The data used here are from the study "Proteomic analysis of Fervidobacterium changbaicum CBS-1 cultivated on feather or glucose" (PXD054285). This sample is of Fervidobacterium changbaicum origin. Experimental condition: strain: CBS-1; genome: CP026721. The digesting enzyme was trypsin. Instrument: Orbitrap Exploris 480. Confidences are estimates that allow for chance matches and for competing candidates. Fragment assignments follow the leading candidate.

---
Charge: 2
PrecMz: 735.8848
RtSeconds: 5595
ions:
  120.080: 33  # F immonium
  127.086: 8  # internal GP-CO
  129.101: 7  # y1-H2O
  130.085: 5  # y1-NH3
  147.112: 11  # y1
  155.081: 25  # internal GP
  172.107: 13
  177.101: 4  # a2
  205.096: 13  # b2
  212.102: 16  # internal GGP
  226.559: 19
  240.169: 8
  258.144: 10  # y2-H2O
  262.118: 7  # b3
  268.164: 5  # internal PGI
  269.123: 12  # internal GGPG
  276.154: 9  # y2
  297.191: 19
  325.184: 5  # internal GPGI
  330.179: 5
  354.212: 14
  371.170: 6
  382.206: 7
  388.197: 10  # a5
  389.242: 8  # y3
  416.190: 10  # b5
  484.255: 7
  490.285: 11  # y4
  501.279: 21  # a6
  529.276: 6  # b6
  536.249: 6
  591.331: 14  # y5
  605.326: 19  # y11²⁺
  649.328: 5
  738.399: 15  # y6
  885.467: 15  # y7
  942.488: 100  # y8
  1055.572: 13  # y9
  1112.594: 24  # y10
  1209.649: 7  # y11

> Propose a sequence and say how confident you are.
1) FGGPGIGFFTTLEK - confident, 99%

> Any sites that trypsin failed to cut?
No site was missed.

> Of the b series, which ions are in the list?
b2, b3, b5 and b6.